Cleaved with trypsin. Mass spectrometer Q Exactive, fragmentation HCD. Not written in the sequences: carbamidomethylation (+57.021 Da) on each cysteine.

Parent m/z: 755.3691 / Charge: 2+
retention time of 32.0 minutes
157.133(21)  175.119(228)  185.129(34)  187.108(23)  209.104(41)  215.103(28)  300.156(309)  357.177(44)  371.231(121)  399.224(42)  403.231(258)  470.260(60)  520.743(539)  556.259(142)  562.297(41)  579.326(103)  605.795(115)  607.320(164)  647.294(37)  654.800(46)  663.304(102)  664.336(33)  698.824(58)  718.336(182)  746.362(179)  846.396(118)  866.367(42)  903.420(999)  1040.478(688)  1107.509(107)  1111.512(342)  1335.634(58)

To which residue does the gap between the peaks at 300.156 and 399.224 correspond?
gap=99.068; residue=valine (V); residue mass=99.068

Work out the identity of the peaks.
a2 (157.133) | y1 (175.119) | b2 (185.129) | int. DV-CO (187.108) | int. AH (209.104) | int. DV (215.103) | b3 (300.156) | int. ADVA (357.177) | a4 (371.231) | b4 (399.224) | y3 (403.231) | b5 (470.260) | y9 2+ (520.743) | y10 2+ (556.259) | a6 (579.326) | y11 2+ (605.795) | b6 (607.320) | y5 (647.294) | y12-NH3 2+ (654.800) | y12 2+ (663.304) | b7 (664.336) | y13 2+ (698.824) | y6 (718.336) | p-H2O 2+ (746.362) | y7 (846.396) | y8 (903.420) | y9 (1040.478) | b11 (1107.509) | y10 (1111.512) | b13 (1335.634)

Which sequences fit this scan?
LADVAHGQAEDIDR
Probability: 99%

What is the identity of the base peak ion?
m/z: 903.420 | Ion: y8 | Description: the last 8 residues (GQAEDIDR), charge 1+

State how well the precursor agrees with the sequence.
Using the theoretical m/z of 755.3682, one obtains an error of +1.1 ppm.